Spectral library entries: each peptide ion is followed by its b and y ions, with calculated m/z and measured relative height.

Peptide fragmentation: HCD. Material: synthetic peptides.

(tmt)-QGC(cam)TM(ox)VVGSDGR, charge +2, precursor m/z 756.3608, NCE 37
• 175.119:9 (y1)
• 232.140:100 (y2)
• 347.167:5 (y3)
• 358.229:22 (b1)
• 415.250:9 (b2)
• 434.199:2 (y4)
• 491.221:8 (y5)
• 575.281:9 (b3)
• 590.289:5 (y6)
• 676.329:11 (b4)
• 689.358:5 (y7)
• 823.364:7 (b5)
• 922.432:6 (b6)
• 1021.501:3 (b7)
• 1078.522:1 (b8)
• 1154.493:3 (y11)
• 1165.554:1 (b9)
• 1280.581:4 (b10)

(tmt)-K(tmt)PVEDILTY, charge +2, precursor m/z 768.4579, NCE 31
• 182.081:4 (y1)
• 283.129:9 (y2)
• 456.800:4 (b4²⁺)
• 514.313:100 (b5²⁺)
• 570.855:60 (b6²⁺)
• 587.428:11 (b1)
• 627.397:65 (b7²⁺)
• 677.921:25 (b8²⁺)
• 783.549:1 (b3)
• 912.592:2 (b4)
• 949.488:2 (y8)
• 1027.619:15 (b5)
• 1140.703:11 (b6)
• 1253.787:8 (b7)

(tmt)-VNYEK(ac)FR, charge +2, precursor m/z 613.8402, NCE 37
• 175.119:100 (y1)
• 322.187:16 (y2)
• 329.239:50 (b1)
• 443.282:45 (b2)
• 453.250:2 (b5²⁺)
• 492.293:47 (y3)
• 606.345:43 (b3)
• 621.336:14 (y4)
• 735.387:86 (b4)
• 784.399:15 (y5)
• 898.442:54 (y6)
• 905.493:44 (b5)

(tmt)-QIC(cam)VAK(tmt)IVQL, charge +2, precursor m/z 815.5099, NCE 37
• 260.160:3 (y2)
• 358.229:85 (b1)
• 359.229:7 (y3)
• 471.313:32 (b2)
• 472.313:4 (y4)
• 579.857:100 (b6²⁺)
• 580.357:41 (y8²⁺)
• 631.344:27 (b3)
• 636.399:95 (b7²⁺)
• 636.899:44 (y9²⁺)
• 685.933:91 (b8²⁺)
• 730.412:22 (b4)
• 749.963:49 (b9²⁺)
• 801.449:32 (b5)
• 829.571:11 (y5)
• 900.608:23 (y6)
• 999.676:7 (y7)
• 1158.707:5 (b6)
• 1159.707:21 (y8)
• 1271.791:4 (b7)
• 1272.791:15 (y9)
• 1370.859:2 (b8)

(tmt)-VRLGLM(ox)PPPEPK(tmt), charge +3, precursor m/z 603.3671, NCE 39
• 237.168:5 (y2²⁺)
• 243.174:3 (b2²⁺)
• 328.226:4 (b4²⁺)
• 329.239:3 (b1)
• 350.216:6 (y4²⁺)
• 376.276:11 (y1)
• 384.768:11 (b5²⁺)
• 398.742:47 (y5²⁺)
• 447.268:19 (y6²⁺)
• 458.286:24 (b6²⁺)
• 473.328:100 (y2)
• 485.340:2 (b2)
• 506.812:10 (b7²⁺)
• 555.339:2 (b8²⁺)
• 602.371:7 (y3)
• 603.865:18 (b9²⁺)
• 655.445:2 (b4)
• 668.386:2 (b10²⁺)
• 699.424:37 (y4)
• 768.529:8 (b5)
• 796.477:26 (y5)
• 893.529:7 (y6)
• 915.565:6 (b6)

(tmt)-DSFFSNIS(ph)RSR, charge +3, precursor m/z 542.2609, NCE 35
• 175.119:35 (y1)
• 209.630:13 (y3²⁺)
• 262.151:6 (y2)
• 293.129:2 (y4²⁺)
• 345.197:16 (b1)
• 418.252:2 (y3)
• 432.229:32 (b2)
• 579.298:100 (b3)
• 726.366:32 (b4)
• 813.398:13 (b5)
• 927.441:10 (b6)

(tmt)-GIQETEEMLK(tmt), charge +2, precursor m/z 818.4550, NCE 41
• 287.192:100 (b1)
• 376.276:88 (y1)
• 400.276:71 (b2)
• 489.360:29 (y2)
• 528.334:54 (b3)
• 620.400:25 (y3)
• 657.377:38 (b4)
• 749.443:16 (y4)
• 758.425:23 (b5)
• 878.485:10 (y5)
• 887.467:40 (b6)
• 979.533:13 (y6)
• 1016.510:56 (b7)
• 1147.550:22 (b8)
• 1260.634:5 (b9)

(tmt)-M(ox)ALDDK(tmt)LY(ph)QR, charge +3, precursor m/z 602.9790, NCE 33
• 175.119:27 (y1)
• 303.178:3 (y2)
• 377.206:7 (b1)
• 448.243:4 (b2)
• 508.778:92 (y5²⁺)
• 546.207:5 (y3)
• 561.327:3 (b3)
• 566.292:100 (y6²⁺)
• 574.823:14 (b6²⁺)
• 623.805:7 (y7²⁺)
• 631.365:22 (b7²⁺)
• 659.291:4 (y4)
• 676.354:16 (b4)
• 680.347:9 (y8²⁺)
• 715.866:22 (y9²⁺)
• 752.880:7 (b8²⁺)
• 791.381:11 (b5)
• 816.909:12 (b9²⁺)

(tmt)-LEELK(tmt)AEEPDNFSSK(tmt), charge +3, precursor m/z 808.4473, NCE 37
• 343.254:38 (b1)
• 376.276:40 (y1)
• 463.308:43 (y2)
• 472.297:35 (b2)
• 512.269:7 (y7²⁺)
• 536.344:42 (b5²⁺)
• 550.340:61 (y3)
• 571.863:29 (b6²⁺)
• 601.339:41 (b3)
• 636.384:84 (b7²⁺)
• 697.408:26 (y4)
• 700.906:100 (b8²⁺)
• 714.424:20 (b4)
• 749.432:8 (b9²⁺)
• 806.945:59 (b10²⁺)
• 811.451:58 (y5)
• 855.459:11 (y11²⁺)
• 863.967:22 (b11²⁺)
• 912.001:10 (y12²⁺)
• 926.478:10 (y6)
• 937.501:9 (b12²⁺)
• 976.522:8 (y13²⁺)
• 981.017:5 (b13²⁺)
• 1023.531:64 (y7)
• 1024.533:27 (b14²⁺)
• 1041.044:12 (y14²⁺)
• 1071.681:7 (b5)
• 1142.719:4 (b6)
• 1152.573:12 (y8)
• 1271.761:7 (b7)
• 1281.616:7 (y9)
• 1352.653:12 (y10)
• 1400.804:9 (b8)
• 1612.883:2 (b10)

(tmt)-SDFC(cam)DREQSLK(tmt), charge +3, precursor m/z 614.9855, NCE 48
• 317.202:15 (b1)
• 376.276:52 (y1)
• 432.229:100 (b2)
• 489.360:20 (y2)
• 495.301:8 (y6²⁺)
• 505.732:3 (b6²⁺)
• 570.253:2 (b7²⁺)
• 576.392:20 (y3)
• 579.298:24 (b3)
• 634.282:1 (b8²⁺)
• 704.450:6 (y4)
• 706.364:5 (y9²⁺)
• 739.328:9 (b4)
• 833.493:7 (y5)
• 854.355:19 (b5)

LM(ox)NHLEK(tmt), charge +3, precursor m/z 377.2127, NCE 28
• 256.618:4 (b4²⁺)
• 261.127:2 (b2)
• 309.705:2 (y3²⁺)
• 313.160:2 (b5²⁺)
• 375.170:1 (b3)
• 376.276:37 (y1)
• 378.234:35 (y4²⁺)
• 435.256:31 (y5²⁺)
• 505.318:63 (y2)
• 508.773:100 (y6²⁺)
• 512.229:17 (b4)
• 618.402:31 (y3)
• 755.461:4 (y4)